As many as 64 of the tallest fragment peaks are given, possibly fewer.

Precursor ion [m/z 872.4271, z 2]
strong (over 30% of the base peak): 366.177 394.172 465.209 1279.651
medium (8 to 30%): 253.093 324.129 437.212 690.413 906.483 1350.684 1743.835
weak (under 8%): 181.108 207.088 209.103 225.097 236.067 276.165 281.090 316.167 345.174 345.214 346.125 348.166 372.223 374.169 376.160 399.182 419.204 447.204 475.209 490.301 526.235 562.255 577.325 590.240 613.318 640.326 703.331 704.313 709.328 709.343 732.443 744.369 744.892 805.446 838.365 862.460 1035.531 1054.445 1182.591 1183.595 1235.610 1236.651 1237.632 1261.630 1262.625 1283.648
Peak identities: 276.165 [y2+], 490.301 [y4+], 577.325 [y5+], 690.413 [y6+], 805.446 [y7+], 906.483 [y8+], 1035.531 [y9+], 1182.591 [y10+], 1279.651 [y11+], 640.326 [y11++], 1350.684 [y12+], 744.369 [y13++], 394.172 [b3+], 465.209 [b4+], 562.255 [b5+], 709.328 [b6+], 838.365 [b7+], 1054.445 [b9+], 372.223 [y3-NH3+], 1261.630 [y11-H2O+], 1262.625 [y11-NH3+], 376.160 [b3-H2O+], 447.204 [b4-H2O+], 366.177 [a3+], 437.212 [a4+], 181.108 [HA-CO internal], 209.103 [HA internal], 225.097 [DH-CO internal], 253.093 [DH internal], 316.167 [APF internal], 324.129 [DHA internal], 346.125 [ETD internal], 374.169 [PFE internal], 590.240 [PFETD internal], 703.331 [PFETDI internal], 1183.595 [y10+ isotope]
Ranked matches:
  [Acetyl]-VDHAPFETDISTLTR 99%
PTMs: acetylation on the N-terminus
Chemical formula: C76H118N20O27
Explained intensity: 92%
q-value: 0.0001
Organism: Rattus norvegicus
Order not fixed by the main ion series: V1-D2, T12-L13, T14-R15

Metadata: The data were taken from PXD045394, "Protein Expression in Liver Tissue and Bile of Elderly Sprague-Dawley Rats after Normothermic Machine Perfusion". The specimen is from Rattus norvegicus. Recorded for this sample: strain: Sprague-Dawley; material: liver tissue. Enzymatic digestion was performed using trypsin. Spectra from impact II.